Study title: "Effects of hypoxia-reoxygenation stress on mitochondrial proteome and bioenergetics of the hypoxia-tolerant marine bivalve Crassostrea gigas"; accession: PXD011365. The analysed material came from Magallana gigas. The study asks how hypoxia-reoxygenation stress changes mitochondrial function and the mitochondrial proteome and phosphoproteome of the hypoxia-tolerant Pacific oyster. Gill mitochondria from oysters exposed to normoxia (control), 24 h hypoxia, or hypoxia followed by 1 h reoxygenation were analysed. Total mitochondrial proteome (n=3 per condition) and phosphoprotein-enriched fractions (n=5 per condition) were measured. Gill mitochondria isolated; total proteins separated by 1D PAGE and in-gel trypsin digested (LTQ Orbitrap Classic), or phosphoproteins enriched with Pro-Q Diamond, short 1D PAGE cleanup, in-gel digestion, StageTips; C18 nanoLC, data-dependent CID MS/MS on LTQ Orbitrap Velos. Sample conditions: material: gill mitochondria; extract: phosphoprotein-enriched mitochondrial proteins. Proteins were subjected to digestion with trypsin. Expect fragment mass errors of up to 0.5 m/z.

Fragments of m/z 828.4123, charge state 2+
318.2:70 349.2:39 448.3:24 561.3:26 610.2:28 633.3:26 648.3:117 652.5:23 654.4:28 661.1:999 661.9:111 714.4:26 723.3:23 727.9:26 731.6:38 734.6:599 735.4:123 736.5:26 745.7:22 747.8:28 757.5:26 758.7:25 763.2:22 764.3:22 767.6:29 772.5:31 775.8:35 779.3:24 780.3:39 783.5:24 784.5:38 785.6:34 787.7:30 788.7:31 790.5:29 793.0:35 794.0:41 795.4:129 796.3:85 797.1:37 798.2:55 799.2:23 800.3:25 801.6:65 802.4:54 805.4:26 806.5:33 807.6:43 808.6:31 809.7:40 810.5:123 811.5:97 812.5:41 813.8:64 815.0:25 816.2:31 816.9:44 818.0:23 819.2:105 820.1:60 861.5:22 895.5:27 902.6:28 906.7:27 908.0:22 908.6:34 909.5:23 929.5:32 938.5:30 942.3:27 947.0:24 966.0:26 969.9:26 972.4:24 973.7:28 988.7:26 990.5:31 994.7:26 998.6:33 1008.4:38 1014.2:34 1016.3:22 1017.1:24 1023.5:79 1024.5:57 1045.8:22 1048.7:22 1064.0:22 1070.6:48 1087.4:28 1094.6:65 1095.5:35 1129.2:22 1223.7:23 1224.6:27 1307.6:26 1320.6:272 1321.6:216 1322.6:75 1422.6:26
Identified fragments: 318.2 -> b3-H2O; 349.2 -> y3; 448.3 -> y4; 561.3 -> y5; 633.3 -> b6; 648.3 -> y6; 661.1 -> y12++; 734.6 -> y13++; 795.4 -> y7; 796.3 -> y7 M+1; 819.2 -> prec-H2O++; 861.5 -> b8; 990.5 -> b9-H2O; 1008.4 -> b9; 1023.5 -> y9; 1024.5 -> y9 M+1; 1094.6 -> y10; 1223.7 -> y11; 1307.6 -> b12; 1320.6 -> y12; 1321.6 -> y12 M+1; 1422.6 -> b13
Possible peptides:
#1 STFPEADIFSLVDSK - confident
Modified residues: none
Formula: C75H114N16O26
Error: +0.6 ppm
Intensity explained: 52%
Backbone bonds with an ion: 11 of 14
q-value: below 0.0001
Protein: Mitochondria-eating protein C-terminal domain-containing protein (CGI_10002917, K1QK25)
Residues: 637-651
Taxon: Magallana gigas
Neutral mass: 1654.810 Da